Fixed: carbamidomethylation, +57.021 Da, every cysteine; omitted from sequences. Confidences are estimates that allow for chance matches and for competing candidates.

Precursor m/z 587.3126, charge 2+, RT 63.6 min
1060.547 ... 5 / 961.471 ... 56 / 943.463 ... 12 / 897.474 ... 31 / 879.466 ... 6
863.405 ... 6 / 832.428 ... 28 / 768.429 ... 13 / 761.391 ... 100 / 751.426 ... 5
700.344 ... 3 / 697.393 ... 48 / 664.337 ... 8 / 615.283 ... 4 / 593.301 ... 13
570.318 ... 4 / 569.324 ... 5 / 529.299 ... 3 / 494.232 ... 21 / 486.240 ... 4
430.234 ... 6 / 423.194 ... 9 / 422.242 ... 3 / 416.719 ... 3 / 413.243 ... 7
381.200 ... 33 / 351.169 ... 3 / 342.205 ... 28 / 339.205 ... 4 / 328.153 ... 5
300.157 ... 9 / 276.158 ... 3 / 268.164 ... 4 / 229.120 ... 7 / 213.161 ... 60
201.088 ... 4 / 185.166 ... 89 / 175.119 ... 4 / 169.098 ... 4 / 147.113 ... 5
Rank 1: LVEAPAVAM[+15.9949]EK (confident)
Elemental formula: C51H88N12O17S | Calculated mass: 1172.6111 Da | Source protein: CSD domain-containing protein (cey-3, P91398) | Precursor neutral mass: 1172.611 Da
Peaks accounted for:
mz,ion
147.113,y(1)
169.098,int. AP
185.166,a(2)
201.088,int. EA
213.161,b(2)
229.120,int. VE
276.158,y(2)
300.157,int. VEA
339.205,int. APAV
342.205,b(3)
381.200,y(7)++
413.243,b(4)
416.719,y(8)++
423.194,y(3)
430.234,y(4)-CH4SO
486.240,int. PAVAM[+15.9949]
494.232,y(4)
529.299,y(5)-CH4SO
593.301,y(5)
615.283,int. PAVAM[+15.9949]E
664.337,y(6)
697.393,y(7)-CH4SO
761.391,y(7)
768.429,y(8)-CH4SO
832.428,y(8)
897.474,y(9)-CH4SO
943.463,y(9)-H2O
961.471,y(9)
1060.547,y(10)

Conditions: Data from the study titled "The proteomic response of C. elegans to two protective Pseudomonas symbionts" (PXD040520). The origin of the sample is Caenorhabditis elegans. The study asks how two protective Pseudomonas isolates from the natural C. elegans microbiota change the host proteome. Wild-type worms were raised on peptone-free medium plates with lawns of P. lurida MYb11, P. fluorescens MYb115 or the control E. coli OP50, and were harvested as young adults, with four biological replicates per diet. Sample details: material: whole body; genotype: wild type; treatment: Pseudomonas lurida MYb11; time: 12 h post L4 (young adult); medium: peptone-free medium plates. Proteins were cut into peptides with trypsin. Instrument used: Orbitrap Fusion Lumos. Fragmentation used: HCD.